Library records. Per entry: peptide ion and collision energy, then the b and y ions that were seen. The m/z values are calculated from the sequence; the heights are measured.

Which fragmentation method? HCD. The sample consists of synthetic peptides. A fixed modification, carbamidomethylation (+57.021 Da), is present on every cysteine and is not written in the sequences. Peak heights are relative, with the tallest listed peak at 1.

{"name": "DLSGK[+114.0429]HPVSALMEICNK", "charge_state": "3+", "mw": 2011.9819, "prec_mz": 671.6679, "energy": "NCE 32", "peaks": {"147.1128": [0.26, "y(1)"], "229.1183": [0.55, "b(2)"], "261.1557": [0.38, "y(2)"], "421.1864": [0.43, "y(3)"], "534.2704": [0.28, "y(4)"], "610.3251": [0.11, "b(11)^2"], "615.3097": [0.13, "b(5)"], "663.3130": [0.41, "y(5)"], "699.8470": [0.18, "y(12)^2"], "752.3686": [0.22, "b(6)"], "794.3535": [0.60, "y(6)"], "849.4213": [0.23, "b(7)"], "892.9427": [1.00, "y(15)^2"], "907.4376": [0.24, "y(7)"], "948.4897": [0.12, "b(8)"], "1065.5067": [0.48, "y(9)"], "1106.5588": [0.12, "b(10)"], "1261.6279": [0.53, "y(11)"]}}

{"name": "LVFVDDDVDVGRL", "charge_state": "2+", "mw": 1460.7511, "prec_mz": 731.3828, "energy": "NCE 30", "peaks": {"132.1019": [0.04, "y(1)"], "213.1598": [1.00, "b(2)"], "288.2030": [0.01, "y(2)"], "345.2245": [0.17, "y(3)"], "360.2282": [0.36, "b(3)"], "444.2929": [0.26, "y(4)"], "459.2966": [0.02, "b(4)"], "551.7724": [0.03, "y(10)^2"], "559.3198": [0.18, "y(5)"], "574.3235": [0.01, "b(5)"], "625.3066": [0.05, "y(11)^2"], "658.3882": [0.17, "y(6)"], "773.4152": [0.15, "y(7)"], "804.3774": [0.01, "b(7)"], "888.4421": [0.24, "y(8)"], "1003.4691": [0.89, "y(9)"], "1102.5375": [0.40, "y(10)"], "1249.6060": [0.60, "y(11)"], "1348.6743": [0.02, "y(12)"]}}

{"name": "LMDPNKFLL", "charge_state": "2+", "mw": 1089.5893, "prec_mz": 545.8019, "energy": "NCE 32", "peaks": {"132.1019": [0.56, "y(1)"], "245.1318": [0.51, "b(2)"], "245.1860": [0.22, "y(2)"], "360.1588": [0.38, "b(3)"], "366.2262": [0.19, "y(6)^2"], "520.3494": [0.18, "y(4)"], "634.3923": [0.11, "y(5)"], "699.3494": [0.22, "b(6)"], "731.4450": [1.00, "y(6)"], "846.4178": [0.99, "b(7)"], "959.5019": [0.25, "b(8)"], "977.5125": [0.13, "y(8)"]}}

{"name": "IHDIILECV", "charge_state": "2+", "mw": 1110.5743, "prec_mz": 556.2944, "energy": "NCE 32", "peaks": {"118.0863": [0.20, "y(1)"], "251.1503": [0.22, "b(2)"], "278.1169": [0.89, "y(2)"], "353.2183": [0.03, "b(6)^2"], "366.1772": [0.63, "b(3)"], "407.1595": [0.07, "y(3)"], "417.7396": [0.04, "b(7)^2"], "479.2613": [0.81, "b(4)"], "520.2436": [0.02, "y(4)"], "592.3453": [1.00, "b(5)"], "705.4294": [0.53, "b(6)"], "834.4720": [0.44, "b(7)"], "994.5026": [0.08, "b(8)"]}}